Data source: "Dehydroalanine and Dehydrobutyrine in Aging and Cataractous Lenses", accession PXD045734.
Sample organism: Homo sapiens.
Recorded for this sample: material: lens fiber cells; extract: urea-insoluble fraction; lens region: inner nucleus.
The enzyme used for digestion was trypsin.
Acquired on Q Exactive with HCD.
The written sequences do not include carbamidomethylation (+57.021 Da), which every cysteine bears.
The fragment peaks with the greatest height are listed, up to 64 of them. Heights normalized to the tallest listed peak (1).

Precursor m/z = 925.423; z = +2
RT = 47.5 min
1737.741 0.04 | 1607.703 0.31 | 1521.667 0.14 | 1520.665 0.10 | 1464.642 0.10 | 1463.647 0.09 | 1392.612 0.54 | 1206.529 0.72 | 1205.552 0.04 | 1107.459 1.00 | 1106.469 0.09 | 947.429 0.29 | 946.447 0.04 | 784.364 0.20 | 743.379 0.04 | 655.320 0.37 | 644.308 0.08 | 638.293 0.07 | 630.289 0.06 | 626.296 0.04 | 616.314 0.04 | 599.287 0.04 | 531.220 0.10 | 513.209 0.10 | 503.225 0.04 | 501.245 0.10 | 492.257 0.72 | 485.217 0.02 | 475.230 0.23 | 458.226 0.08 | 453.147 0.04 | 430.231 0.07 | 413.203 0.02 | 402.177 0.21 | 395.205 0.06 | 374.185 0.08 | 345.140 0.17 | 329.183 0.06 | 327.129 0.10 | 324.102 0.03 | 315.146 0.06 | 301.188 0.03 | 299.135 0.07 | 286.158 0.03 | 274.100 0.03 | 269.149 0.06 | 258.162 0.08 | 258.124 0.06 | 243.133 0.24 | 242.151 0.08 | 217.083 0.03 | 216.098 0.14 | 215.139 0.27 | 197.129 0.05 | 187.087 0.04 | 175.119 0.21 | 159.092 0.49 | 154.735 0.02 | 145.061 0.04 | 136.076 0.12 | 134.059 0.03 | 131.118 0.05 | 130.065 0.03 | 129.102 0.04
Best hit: IQ[+0.9840]SGAWVCYQ[+0.9840]YPGYR, high
Calculated mass: 1848.8141 Da; Intensity explained: 84%; Bond coverage: 12 of 14; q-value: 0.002; Protein: Beta-crystallin A3 (CRYBA1, P05813); Position in protein: 163-177; Observed mass: 1848.831 Da; Residues whose order the peaks leave open: I1-Q2, G13-Y14
Peak assignments:
1737.741 0.04 (n/a) | 1607.703 0.31 (y13) | 1521.667 0.14 (y12 13C) | 1520.665 0.10 (y12) | 1464.642 0.10 (y11 13C) | 1463.647 0.09 (y11) | 1392.612 0.54 (y10) | 1206.529 0.72 (y9) | 1205.552 0.04 (n/a) | 1107.459 1.00 (y8) | 1106.469 0.09 (n/a) | 947.429 0.29 (y7) | 946.447 0.04 (n/a) | 784.364 0.20 (y6) | 743.379 0.04 (b7) | 655.320 0.37 (y5) | 644.308 0.08 (b6) | 638.293 0.07 (y5-NH3) | 630.289 0.06 (n/a) | 626.296 0.04 (b6-H2O) | 616.314 0.04 (a6) | 599.287 0.04 (n/a) | 531.220 0.10 (n/a) | 513.209 0.10 (n/a) | 503.225 0.04 (n/a) | 501.245 0.10 (n/a) | 492.257 0.72 (y4) | 485.217 0.02 (n/a) | 475.230 0.23 (y4-NH3) | 458.226 0.08 (b5) | 453.147 0.04 (internal CYQ[+0.9840]) | 430.231 0.07 (a5) | 413.203 0.02 (n/a) | 402.177 0.21 (internal SGAW) | 395.205 0.06 (y3) | 374.185 0.08 (n/a) | 345.140 0.17 (internal Q[+0.9840]SGA) | 329.183 0.06 (n/a) | 327.129 0.10 (n/a) | 324.102 0.03 (internal CY) | 315.146 0.06 (internal GAW) | 301.188 0.03 (n/a) | 299.135 0.07 (n/a) | 286.158 0.03 (internal WV) | 274.100 0.03 (n/a) | 269.149 0.06 (n/a) | 258.162 0.08 (internal WV-CO) | 258.124 0.06 (internal AW) | 243.133 0.24 (b2) | 242.151 0.08 (n/a) | 217.083 0.03 (internal Q[+0.9840]S) | 216.098 0.14 (internal SGA) | 215.139 0.27 (a2) | 197.129 0.05 (n/a) | 187.087 0.04 (n/a) | 175.119 0.21 (y1) | 159.092 0.49 (Imm-W) | 154.735 0.02 (n/a) | 145.061 0.04 (internal SG) | 136.076 0.12 (Imm-Y) | 134.059 0.03 (n/a) | 131.118 0.05 (n/a) | 130.065 0.03 (n/a) | 129.102 0.04 (n/a)